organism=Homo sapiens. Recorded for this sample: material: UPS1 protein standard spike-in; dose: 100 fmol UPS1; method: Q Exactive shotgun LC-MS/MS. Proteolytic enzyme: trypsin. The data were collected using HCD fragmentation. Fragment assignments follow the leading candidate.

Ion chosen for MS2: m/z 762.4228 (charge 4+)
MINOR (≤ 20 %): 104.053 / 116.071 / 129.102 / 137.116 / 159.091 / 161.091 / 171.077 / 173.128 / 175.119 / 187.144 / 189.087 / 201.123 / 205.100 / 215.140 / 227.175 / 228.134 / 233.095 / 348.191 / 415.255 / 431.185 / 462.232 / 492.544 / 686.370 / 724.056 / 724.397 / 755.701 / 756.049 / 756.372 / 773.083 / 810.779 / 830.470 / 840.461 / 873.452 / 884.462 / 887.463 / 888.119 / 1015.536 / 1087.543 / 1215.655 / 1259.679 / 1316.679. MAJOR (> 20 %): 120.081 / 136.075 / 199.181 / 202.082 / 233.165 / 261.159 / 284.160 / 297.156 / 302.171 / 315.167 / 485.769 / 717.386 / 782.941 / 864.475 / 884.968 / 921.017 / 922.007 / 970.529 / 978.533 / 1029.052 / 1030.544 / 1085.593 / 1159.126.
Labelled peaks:
120.08: imm. F
136.08: imm. Y
161.09: a2
171.08: b2-H2O
173.13: internal-SL-CO
175.12: y1
187.14: internal-TL-CO
189.09: b2
199.18: internal-LI-CO
201.12: internal-SL
202.08: internal-NS
215.14: internal-TL
227.18: internal-LI
228.13: internal-IN
233.17: internal-LF-CO
261.16: internal-LF
284.16: b3-H2O
297.16: internal-PGAA
302.17: b3
315.17: internal-INS
348.19: internal-SLF
415.26: b4
462.23: internal-NSLF
485.77: y9²⁺
686.37: y18³⁺
773.08: y20³⁺
782.94: y14²⁺
810.78: y21³⁺
864.48: y15²⁺
921.02: y16²⁺
970.53: y9
978.53: y17²⁺
1029.05: y18²⁺
1085.59: y19²⁺
1159.13: y20²⁺
Candidate: STLINSLFLTDLYPERVIPGAAEKIER via the M+1 peak [probable, 90%]
Modifications: none | Matched intensity: 77% | Backbone bonds with an ion: 13 of 26 | Protein match: Septin-2 (SEPTIN2, Q15019) | Organism: Homo sapiens | Observed mass: 3045.662 Da (M+1 peak)